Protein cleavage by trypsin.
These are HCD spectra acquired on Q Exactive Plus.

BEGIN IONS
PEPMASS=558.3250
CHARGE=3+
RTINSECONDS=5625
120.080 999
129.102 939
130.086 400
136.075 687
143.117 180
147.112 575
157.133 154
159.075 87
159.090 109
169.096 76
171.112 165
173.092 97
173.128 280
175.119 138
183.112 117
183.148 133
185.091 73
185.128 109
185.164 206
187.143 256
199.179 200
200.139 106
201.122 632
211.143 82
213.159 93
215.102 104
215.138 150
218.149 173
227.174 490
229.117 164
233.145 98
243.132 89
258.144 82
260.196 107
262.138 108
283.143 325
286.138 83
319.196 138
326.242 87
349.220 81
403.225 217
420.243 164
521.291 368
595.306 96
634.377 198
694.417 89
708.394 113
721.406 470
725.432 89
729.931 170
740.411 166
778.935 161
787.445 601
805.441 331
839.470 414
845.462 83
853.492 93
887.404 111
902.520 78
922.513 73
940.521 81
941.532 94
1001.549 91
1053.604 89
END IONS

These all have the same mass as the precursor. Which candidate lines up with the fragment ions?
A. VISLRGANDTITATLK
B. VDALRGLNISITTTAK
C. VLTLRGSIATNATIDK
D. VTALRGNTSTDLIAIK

B
Matched b and y ions stand at 5 for A, 14 for B, 4 for C and 5 for D.

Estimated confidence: secure, 99%
Labelled peaks:
129.10	y1-H2O
130.09	y1-NH3
147.11	y1
200.14	y2-H2O
201.12	y2-NH3
215.10	b2
218.15	y2
258.14	a3
286.14	b3
319.20	y3
420.24	y4
521.29	y5
634.38	y6
694.42	y13(2+)
708.39	b7-NH3
721.41	y7
725.43	b7
729.93	y14(2+)
778.94	y15-NH3(2+)
787.45	y15(2+)
839.47	b8